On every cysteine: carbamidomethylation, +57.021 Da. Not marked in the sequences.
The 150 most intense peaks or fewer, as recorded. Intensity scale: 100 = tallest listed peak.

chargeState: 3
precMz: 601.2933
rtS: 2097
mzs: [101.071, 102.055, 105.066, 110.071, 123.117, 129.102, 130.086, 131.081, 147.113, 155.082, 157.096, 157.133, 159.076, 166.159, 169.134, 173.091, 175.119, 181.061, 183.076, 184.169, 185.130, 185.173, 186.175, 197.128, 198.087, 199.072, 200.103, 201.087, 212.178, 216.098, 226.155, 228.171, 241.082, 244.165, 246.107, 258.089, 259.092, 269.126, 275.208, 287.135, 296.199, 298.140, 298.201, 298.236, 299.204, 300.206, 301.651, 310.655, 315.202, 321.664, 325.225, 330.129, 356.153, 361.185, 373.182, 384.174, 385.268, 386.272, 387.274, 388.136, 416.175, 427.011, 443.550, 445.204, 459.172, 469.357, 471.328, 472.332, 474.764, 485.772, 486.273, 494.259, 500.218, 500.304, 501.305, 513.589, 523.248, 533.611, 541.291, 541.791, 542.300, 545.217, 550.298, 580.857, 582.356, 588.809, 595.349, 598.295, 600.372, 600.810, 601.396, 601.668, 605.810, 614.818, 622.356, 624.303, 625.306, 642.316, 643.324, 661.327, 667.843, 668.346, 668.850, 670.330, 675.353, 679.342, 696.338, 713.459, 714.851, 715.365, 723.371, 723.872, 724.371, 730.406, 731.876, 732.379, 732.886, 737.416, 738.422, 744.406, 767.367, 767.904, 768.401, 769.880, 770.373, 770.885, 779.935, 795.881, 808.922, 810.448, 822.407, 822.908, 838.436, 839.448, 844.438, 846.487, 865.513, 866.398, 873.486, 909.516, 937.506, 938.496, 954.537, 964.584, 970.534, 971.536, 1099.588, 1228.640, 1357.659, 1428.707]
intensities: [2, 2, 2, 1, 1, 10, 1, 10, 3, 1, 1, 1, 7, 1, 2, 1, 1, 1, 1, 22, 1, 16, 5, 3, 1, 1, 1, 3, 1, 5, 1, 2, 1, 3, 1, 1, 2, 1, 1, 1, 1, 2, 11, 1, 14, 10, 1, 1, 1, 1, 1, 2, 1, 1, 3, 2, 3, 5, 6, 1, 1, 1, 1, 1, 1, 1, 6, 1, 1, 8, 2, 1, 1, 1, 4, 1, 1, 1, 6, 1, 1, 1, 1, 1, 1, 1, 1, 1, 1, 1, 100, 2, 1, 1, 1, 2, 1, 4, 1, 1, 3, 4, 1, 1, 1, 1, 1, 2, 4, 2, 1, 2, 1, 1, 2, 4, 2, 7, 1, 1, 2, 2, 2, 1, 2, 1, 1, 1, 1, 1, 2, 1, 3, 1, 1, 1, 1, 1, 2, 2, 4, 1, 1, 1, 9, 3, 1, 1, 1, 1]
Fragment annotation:
| m/z | ion |
|---|---|
| 101.071 | immonium Q |
| 102.055 | immonium E |
| 129.102 | y1-H2O |
| 130.086 | y1-NH3 |
| 131.081 | a2 |
| 147.113 | y1 |
| 159.076 | b2 |
| 246.107 | b3 |
| 269.126 | int. ASQ-H2O |
| 275.208 | y2 |
| 287.135 | int. ASQ |
| 325.225 | int. PVK |
| 330.129 | int. AEE |
| 356.153 | b4-H2O |
| 388.136 | int. EEE |
| 416.175 | int. SQAE |
| 445.204 | b5 |
| 459.172 | int. AEEE |
| 471.328 | y4 |
| 472.332 | y4 iso1 |
| 485.772 | y8++ |
| 486.273 | y8++ iso1 |
| 500.218 | int. EPCL |
| 541.291 | y9-H2O++ |
| 541.791 | y9-H2O++ iso1 |
| 542.300 | y9-H2O++ iso2 |
| 550.298 | y9++ |
| 582.356 | y5-H2O |
| 605.810 | y10-H2O++ |
| 614.818 | y10++ |
| 670.330 | y11-H2O++ |
| 679.342 | y11++ |
| 696.338 | int. PCLEPV |
| 713.459 | y6 |
| 714.851 | y12++ |
| 769.880 | y13-H2O++ |
| 770.373 | y13-NH3++ |
| 770.885 | y13-NH3++ iso1 |
| 822.407 | y14++ |
| 822.908 | y14++ iso1 |
| 873.486 | y7 |
| 970.534 | y8 |
| 971.536 | y8 iso1 |
| 1099.588 | y9 |
| 1228.640 | y10 |
| 1357.659 | y11 |
| 1428.707 | y12 |
Shortlist:
* SASQAEEEPCLEPVKK (99%)
Formula: C75H124N20O29S; Precursor mass error: +0.9 ppm; Explained intensity: 25%; Bonds covered: 12 of 15; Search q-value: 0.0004
Looks chimeric with: RTDPATPVVKPVPEAPK, charge 3, m/z 601.34; its peaks: y2 244.165, y3 315.202, b3 373.182, b6 642.316, y7 737.416, b8 838.436, y8 865.513, b9 937.506, y9 964.584

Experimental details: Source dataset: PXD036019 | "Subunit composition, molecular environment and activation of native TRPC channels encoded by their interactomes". Species in the dataset: Mus musculus and Rattus norvegicus. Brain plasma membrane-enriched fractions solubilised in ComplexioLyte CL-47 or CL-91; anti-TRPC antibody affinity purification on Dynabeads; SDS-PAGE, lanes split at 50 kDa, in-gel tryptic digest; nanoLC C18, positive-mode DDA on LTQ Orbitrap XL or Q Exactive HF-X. Experimental condition: material: brain plasma membrane-enriched fraction; genotype: TRPC1 knockout; treatment: affinity purification with anti-TRPC1 antibodies (1A+1B); extract: solubilised in ComplexioLyte CL-91. The peptides result from digestion with trypsin.